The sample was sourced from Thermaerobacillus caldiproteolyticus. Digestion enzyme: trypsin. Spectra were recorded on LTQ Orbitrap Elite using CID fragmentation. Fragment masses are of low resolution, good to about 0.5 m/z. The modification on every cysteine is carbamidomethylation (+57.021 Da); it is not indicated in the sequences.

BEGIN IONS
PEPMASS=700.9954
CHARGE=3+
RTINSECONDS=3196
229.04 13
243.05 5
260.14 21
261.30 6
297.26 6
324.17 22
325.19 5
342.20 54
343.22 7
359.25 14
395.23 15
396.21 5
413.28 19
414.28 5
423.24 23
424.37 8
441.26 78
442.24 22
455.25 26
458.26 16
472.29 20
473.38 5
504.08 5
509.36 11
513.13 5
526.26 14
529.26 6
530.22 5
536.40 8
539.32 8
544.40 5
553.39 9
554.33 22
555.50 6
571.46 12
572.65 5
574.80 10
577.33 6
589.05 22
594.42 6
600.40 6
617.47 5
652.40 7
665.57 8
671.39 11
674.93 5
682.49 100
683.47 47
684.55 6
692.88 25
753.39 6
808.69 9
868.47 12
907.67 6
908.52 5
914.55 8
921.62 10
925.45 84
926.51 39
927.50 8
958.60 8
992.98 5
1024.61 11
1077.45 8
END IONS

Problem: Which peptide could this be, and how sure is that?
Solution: AKEAEAAGADYVGDTDYINK
Est. probability: 99%

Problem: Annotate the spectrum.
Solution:
529.26,b5
539.32,b11++
589.05,b12++
594.42,y10++
600.40,b6
617.47,b13++
652.40,y5
671.39,b7
674.93,b14++
753.39,y6
868.47,y7
914.55,b10
925.45,y8
926.51,y8 isotope
1024.61,y9
1077.45,b11

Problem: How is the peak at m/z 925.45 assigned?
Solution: The ion y8 accounts for m/z 925.45: the last 8 residues (GDTDYINK), charge 1+.

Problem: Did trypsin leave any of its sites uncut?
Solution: 1 (after K2).

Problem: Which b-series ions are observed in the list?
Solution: b5, b6, b7, b10, b11, b12, b13 and b14.